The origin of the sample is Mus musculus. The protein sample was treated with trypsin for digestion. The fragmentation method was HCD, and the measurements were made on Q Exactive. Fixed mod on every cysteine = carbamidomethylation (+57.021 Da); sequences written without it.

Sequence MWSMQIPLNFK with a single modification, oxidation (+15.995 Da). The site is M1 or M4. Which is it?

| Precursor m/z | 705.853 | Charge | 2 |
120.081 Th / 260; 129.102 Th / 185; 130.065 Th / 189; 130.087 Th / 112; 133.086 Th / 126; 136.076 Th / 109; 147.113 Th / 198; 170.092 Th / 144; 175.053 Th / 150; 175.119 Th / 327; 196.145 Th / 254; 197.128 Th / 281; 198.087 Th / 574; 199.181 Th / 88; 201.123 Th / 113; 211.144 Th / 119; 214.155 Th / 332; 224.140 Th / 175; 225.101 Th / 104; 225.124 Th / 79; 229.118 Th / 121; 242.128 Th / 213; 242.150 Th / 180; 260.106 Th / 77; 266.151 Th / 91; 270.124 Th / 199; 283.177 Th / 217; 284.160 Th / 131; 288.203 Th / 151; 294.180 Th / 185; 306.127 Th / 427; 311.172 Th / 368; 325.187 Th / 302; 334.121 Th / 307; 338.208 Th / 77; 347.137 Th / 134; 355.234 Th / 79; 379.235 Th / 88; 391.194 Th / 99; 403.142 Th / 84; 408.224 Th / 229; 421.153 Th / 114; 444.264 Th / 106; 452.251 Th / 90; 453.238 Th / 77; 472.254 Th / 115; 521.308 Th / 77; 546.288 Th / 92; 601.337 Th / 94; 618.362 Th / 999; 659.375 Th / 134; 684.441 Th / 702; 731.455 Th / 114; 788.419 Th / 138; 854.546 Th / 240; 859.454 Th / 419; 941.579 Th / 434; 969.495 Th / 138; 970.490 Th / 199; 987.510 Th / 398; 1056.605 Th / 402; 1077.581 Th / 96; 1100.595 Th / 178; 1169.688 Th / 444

b2 at 334.121, b3 at 421.153 and y9 at 1077.581 can be matched with the modification on M1, but not with it on M4. Site assignment: M1 (M[+15.9949]WSMQIPLNFK).

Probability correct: 0.90
Fragment assignments:
120.081	Imm-F
129.102	y1-H2O
130.087	y1-NH3
147.113	y1
270.124	b2-CH4SO
294.180	y2
306.127	a2
325.187	int. PLN
334.121	b2
347.137	int. SMQ
391.194	y3-NH3
403.142	b3-H2O
408.224	y3
421.153	b3
472.254	int. PLNF
521.308	y4
601.337	y5-NH3
618.362	y5
731.455	y6
1077.581	y9